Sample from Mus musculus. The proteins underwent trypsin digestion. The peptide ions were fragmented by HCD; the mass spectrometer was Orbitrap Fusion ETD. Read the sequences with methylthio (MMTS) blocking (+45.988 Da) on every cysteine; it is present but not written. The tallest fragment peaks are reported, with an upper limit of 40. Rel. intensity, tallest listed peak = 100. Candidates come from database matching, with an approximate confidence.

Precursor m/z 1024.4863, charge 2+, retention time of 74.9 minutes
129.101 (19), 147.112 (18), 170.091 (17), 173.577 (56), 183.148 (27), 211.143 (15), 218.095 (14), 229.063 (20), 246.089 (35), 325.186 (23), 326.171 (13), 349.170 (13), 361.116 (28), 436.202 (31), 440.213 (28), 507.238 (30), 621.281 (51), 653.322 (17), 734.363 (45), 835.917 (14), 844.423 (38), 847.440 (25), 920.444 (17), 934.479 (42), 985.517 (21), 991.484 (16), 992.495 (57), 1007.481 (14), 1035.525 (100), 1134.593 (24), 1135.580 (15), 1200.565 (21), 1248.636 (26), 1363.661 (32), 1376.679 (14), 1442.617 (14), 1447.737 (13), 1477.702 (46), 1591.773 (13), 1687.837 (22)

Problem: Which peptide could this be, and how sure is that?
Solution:
1) NMDPLNDNVTSLLNASSDK, probability 99%

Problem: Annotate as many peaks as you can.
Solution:
147.112  y1
349.170  y3
436.202  y4
507.238  y5
621.281  y6
734.363  y7
847.440  y8
934.479  y9
1035.525  y10
1134.593  y11
1248.636  y12
1363.661  y13
1477.702  y14
1687.837  y16
844.423  y16^2
246.089  b2
361.116  b3
129.101  y1-H2O
835.917  y16-NH3^2
229.063  b2-NH3
218.095  a2
183.148  int PL-CO
211.143  int PL
325.186  int PLN
326.171  int DPL
440.213  int DPLN
653.322  int PLNDNV

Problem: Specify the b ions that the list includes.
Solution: b2 and b3.

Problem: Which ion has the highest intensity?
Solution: m/z 1035.525 corresponds to y10, i.e. the last 10 residues (TSLLNASSDK), charge 1+.

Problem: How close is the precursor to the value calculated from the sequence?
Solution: From the calculated m/z, 1024.4837, an error of +2.6 ppm follows.

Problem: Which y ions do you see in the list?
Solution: y1, y3, y4, y5, y6, y7, y8, y9, y10, y11, y12, y13, y14 and y16.